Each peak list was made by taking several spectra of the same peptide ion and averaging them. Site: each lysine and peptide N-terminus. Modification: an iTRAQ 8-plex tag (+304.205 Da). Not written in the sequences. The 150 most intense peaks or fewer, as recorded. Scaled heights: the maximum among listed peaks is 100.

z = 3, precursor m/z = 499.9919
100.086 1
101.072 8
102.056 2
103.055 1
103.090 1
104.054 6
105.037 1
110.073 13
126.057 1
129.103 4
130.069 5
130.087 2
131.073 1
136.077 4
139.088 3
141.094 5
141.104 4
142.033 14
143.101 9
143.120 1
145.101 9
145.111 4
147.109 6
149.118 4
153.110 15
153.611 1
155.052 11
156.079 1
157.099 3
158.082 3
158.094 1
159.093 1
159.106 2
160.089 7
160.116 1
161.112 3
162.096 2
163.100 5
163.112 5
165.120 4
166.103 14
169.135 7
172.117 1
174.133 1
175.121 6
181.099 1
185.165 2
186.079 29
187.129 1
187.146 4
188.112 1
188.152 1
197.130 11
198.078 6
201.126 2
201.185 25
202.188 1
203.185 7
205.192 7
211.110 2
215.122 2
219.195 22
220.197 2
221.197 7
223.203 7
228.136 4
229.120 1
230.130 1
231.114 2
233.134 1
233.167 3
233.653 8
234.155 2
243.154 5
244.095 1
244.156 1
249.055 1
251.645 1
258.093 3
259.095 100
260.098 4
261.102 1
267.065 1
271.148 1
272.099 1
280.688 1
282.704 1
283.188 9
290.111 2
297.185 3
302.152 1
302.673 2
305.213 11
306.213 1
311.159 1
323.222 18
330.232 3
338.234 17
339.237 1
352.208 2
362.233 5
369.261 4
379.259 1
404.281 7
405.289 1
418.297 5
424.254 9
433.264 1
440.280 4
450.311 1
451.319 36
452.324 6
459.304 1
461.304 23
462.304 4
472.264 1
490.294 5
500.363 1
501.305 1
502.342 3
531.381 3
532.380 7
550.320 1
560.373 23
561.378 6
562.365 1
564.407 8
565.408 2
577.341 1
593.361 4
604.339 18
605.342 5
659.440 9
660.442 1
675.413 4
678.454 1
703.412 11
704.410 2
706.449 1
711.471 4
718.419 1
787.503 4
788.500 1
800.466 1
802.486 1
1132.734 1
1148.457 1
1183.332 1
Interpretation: VGVVQFIK
Confidence: secure
Alternative assignments: none in contention
Molecular formula: C57[13C]14H120N16[15N]2O16
Monoisotopic mass: 1496.9540 Da
Intensity explained: 20%
Bond coverage: 7 of 7
Protein match: Corrinoid adenosyltransferase (btuR, P0A9H5)
Location: 59-66
Protein's organism: Escherichia coli
Stretches of unproven order: none
Matched peaks:
ion	m/z
Imm-Q	101.072
y(2)²⁺	282.704
tag ion	305.213
tag ion M+1	306.213
b(1)	404.281
b(1) M+1	405.289
y(1)	451.319
y(1) M+1	452.324
b(2)	461.304
b(2) M+1	462.304
a(3)	532.380
b(3)	560.373
b(3) M+1	561.378
y(2)	564.407
y(2) M+1	565.408
b(4)	659.440
b(4) M+1	660.442
y(3)	711.471
b(5)	787.503
b(5) M+1	788.500

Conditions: The sample is from Escherichia coli. Fragmented by HCD.